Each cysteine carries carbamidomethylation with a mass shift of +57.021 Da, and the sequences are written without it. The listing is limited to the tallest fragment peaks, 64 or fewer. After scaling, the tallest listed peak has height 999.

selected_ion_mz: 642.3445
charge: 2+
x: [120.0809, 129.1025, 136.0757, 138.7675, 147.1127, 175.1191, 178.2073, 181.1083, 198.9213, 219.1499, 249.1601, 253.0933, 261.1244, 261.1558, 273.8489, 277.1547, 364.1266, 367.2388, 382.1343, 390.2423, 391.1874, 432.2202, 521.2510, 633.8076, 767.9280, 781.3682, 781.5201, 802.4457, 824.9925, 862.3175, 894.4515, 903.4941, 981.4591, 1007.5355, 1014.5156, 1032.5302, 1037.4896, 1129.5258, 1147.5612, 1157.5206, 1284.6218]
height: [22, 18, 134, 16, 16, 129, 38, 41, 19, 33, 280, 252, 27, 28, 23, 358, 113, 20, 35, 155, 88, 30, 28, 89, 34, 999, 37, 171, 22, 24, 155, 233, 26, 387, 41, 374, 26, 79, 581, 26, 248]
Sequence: YILLPYMQSR (prob. 99%)
Modified residues: none
Elemental formula: C60H94N14O15S
Calculated mass: 1282.6744 Da
Backbone bonds with an ion: 5 of 9
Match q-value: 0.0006
Species: Trichoplusia ni
Residues the ladder does not order: Y1-I2, P5-Y6, M7-S9
Peak assignments:
175.1191	y1
521.2510	y4
781.3682	y6
391.1874	y6 2+
894.4515	y7
1007.5355	y8
277.1547	b2
390.2423	b3
249.1601	a2
261.1244	int PY
136.0757	imm. Y

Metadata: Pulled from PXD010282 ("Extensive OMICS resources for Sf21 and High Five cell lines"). Species in the dataset: Spodoptera frugiperda and Trichoplusia ni. Sample details: strain: High Five; material: cells; extract: tryptic peptides, high pH reversed-phase prefractionated; method: MaxQuant Andromeda peak list, HCD FTMS. Digested with trypsin. Peaks come from MaxQuant's processed lists, in which most multiply charged fragments are given as 1+.